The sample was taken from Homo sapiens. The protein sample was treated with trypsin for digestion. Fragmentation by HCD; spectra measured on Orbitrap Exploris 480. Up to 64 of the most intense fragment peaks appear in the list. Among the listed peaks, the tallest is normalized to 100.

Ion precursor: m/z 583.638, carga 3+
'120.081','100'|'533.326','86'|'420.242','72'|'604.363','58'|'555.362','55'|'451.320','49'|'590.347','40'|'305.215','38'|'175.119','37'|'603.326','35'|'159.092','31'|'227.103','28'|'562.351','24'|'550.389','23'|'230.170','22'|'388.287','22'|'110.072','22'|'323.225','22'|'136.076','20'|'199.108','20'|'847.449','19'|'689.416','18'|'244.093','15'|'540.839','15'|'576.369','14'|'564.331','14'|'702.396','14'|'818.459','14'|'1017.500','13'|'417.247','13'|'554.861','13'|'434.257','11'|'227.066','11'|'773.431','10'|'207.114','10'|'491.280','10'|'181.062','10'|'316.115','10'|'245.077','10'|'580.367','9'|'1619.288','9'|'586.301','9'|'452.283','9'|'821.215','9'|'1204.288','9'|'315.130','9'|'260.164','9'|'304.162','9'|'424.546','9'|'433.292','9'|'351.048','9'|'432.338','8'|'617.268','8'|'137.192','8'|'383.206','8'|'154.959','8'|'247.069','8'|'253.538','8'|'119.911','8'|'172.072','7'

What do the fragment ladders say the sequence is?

Precursor neutral mass is 1747.892 Da (m/z 583.638, charge state 3+).

For the y series, read from the C-terminus and start from water plus a proton (19.018):
y1 175.119: +156.101 = R
y2 304.162: +129.043 = E
y3 417.247: +113.085 = L/I
y4 603.326: +186.079 = W
y5 702.396: +99.070 = V
y6 773.431: +71.035 = A
y8 1017.500: +244.069 = tentatively D + E, or M(+15.99) + P, order unknown
Spacing between the final y ion and MH+: 731.40 = an unresolved gap

b fragments, read from the N-terminus, starting with one proton (1.007):
b1 420.242: +419.235 = D with the terminal +304.21
b2 533.326: +113.084 = L/I
b3 604.363: +71.037 = A
b5 847.449: +243.086 = tentatively D + Q, or E + N, or G + W, order unknown

The complement of y 1017.500 lies 128.04 from b 604.363: Q
The complement of y 1017.500 lies 115.04 from b 847.449: D
The complement of y 773.431 lies 129.03 from b 847.449: E

So the match is [TMTpro]-DLAQDEAVWLER, and its mass works out to 1747.907 Da. The ladders do not distinguish L from I.

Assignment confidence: secure
What each peak is:
533.326	b2
420.242	b1
604.363	b3
305.215	cleaved tag
175.119	y1
603.326	y4
159.092	imm. W
847.449	b5
576.369	a3
702.396	y5
1017.500	y8
417.247	y3
773.431	y6
316.115	int(DEA)
586.301	y4-NH3
315.130	int(AQD)
304.162	y2